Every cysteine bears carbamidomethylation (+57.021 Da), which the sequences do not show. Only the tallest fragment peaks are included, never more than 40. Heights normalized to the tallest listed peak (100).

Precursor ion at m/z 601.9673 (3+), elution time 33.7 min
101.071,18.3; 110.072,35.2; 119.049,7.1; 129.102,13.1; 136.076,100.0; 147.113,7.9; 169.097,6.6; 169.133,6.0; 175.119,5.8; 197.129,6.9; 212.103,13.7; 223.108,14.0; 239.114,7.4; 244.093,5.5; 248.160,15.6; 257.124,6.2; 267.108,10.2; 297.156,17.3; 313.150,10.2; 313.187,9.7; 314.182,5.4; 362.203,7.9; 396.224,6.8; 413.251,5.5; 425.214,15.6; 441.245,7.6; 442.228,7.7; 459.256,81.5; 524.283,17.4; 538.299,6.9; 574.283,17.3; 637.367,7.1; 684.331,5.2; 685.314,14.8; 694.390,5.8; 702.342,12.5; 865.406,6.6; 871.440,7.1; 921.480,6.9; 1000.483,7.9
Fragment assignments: 147.113: y1 +K, 248.160: y2 +T, 362.203: y3 +N, 459.256: y4 +P, 574.283: y5 +D, 702.342: y6 +Q, 865.406: y7 +Y, 197.129: b2 +VP, 396.224: b4 +AQ, 524.283: b5 +Q, 637.367: b6 +L, 694.390: b7 +G, 129.102: y1-H2O, 441.245: y4-H2O, 442.228: y4-NH3, 684.331: y6-H2O, 685.314: y6-NH3, 921.480: b10-H2O, 169.133: a2, 169.097: internal PA, 212.103: internal PN, 244.093: internal QD, 257.124: internal QQ, 297.156: internal PAQ, 313.150: internal PNT, 425.214: internal PAQQ, 538.299: internal PAQQL, 101.071: immonium Q, 136.076: immonium Y
First choice: VPAQQLGTGSYQDPNTK
Match probability: 99%
PTMs: none
Elemental formula: C77H122N22O28
Monoisotopic mass: 1802.8799 Da
Error: +0.1 ppm
Bonds covered: 12 of 16
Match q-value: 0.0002
Source protein: Peptidyl-prolyl cis-trans isomerase (Synpcc7942_0653, Q31QI4)
Protein positions: 120-136
Taxon: Synechococcus elongatus
Precursor neutral mass: 1802.880 Da
Order not fixed by the main ion series: V1-P2, A3-Q4, T8-S10

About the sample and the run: The sample analysed here came from Synechococcus elongatus PCC 7942 = FACHB-805. Conditions of this sample: strain: PCC 7942; material: isolated thylakoid membranes; genotype: wild type; medium: BG11; treatment: growth light (40 µmol photons m-2 s-1); time: 14 days. Digestion enzyme: trypsin. Recorded on Q Exactive.